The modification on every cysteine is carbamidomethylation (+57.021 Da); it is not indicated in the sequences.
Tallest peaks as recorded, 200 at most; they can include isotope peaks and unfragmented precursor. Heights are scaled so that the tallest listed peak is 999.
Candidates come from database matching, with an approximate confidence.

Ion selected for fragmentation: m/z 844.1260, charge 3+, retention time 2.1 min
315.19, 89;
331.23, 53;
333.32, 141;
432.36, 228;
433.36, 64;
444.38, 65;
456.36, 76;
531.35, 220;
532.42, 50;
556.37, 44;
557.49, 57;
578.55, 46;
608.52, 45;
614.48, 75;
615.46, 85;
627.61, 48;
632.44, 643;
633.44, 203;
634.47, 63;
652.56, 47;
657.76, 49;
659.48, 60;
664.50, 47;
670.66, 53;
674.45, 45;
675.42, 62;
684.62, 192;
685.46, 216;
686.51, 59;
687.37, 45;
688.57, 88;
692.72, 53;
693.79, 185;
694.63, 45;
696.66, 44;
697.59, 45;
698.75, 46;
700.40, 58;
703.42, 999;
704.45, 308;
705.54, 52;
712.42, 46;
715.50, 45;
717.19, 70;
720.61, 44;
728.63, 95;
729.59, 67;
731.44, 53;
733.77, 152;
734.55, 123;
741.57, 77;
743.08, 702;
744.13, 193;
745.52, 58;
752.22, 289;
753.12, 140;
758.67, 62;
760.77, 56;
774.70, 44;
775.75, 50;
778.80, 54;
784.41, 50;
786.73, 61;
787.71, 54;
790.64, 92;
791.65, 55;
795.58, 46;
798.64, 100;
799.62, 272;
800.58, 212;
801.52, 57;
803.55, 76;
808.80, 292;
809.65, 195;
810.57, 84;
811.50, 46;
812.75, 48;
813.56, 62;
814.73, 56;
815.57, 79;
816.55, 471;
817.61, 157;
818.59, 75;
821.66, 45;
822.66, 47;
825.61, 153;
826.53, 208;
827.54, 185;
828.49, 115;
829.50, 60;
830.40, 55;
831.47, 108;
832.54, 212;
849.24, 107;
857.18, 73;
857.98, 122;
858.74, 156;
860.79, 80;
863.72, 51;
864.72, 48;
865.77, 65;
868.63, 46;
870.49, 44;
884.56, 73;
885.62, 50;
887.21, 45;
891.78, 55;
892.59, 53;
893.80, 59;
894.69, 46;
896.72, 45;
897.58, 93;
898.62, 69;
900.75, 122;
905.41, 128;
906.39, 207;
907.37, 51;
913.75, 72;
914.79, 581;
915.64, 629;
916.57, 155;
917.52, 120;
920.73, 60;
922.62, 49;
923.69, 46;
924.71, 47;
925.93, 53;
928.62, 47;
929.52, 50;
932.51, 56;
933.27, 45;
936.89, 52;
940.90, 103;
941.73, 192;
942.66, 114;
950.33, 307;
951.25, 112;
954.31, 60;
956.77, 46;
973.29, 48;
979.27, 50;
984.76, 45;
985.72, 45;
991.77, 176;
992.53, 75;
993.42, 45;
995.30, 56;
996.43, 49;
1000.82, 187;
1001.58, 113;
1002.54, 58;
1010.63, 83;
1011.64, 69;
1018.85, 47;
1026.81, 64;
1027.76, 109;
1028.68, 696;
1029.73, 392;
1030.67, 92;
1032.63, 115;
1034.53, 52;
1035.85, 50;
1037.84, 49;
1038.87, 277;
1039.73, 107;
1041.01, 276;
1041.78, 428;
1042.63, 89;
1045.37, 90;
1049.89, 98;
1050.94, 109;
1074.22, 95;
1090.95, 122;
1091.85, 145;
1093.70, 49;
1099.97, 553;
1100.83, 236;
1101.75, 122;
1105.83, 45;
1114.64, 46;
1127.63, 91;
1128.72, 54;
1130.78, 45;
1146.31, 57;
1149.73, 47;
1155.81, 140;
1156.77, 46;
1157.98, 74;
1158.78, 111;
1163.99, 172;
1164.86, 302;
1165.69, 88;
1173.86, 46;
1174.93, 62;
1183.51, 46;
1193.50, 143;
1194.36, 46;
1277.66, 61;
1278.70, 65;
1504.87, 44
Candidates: {"TMVDDLKNQLGSTVIVLATVVEGK": "99%"}
Calculated mass: 2529.3724 Da; Precursor mass error: -6.4 ppm; Intensity explained: 37%; Bond coverage: 12 of 23; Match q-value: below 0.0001; Observed mass: 2529.356 Da; Stretches of unproven order: T1-L6, N8-L10, G11-T13, E22-K24
Peak identities: 333.32 y3, 432.36 y4, 433.36 y4+i, 531.35 y5, 532.42 y5+i, 632.44 y6, 633.44 y6+i, 675.42 b6, 685.46 y7-H2O, 686.51 y7-H2O+i, 703.42 y7, 704.45 y7+i, 752.22 b14^2, 803.55 b7, 808.80 b15^2, 816.55 y8, 817.61 y8+i, 857.98 b16^2, 897.58 y9-H2O, 914.79 b17^2, 915.64 y9, 916.57 y9+i, 950.33 b18^2, 991.77 b19-H2O^2, 1000.82 b19^2, 1028.68 y10, 1029.73 y10+i, 1099.97 b21^2 or y21^2, 1127.63 y11, 1128.72 y11+i, 1158.78 b10

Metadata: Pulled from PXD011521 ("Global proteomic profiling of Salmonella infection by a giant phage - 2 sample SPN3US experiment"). The peptides come from proteins digested with trypsin. The experiment used LTQ Orbitrap Velos as its mass spectrometer. Fragments were measured at unit resolution, so match them within 0.5 m/z.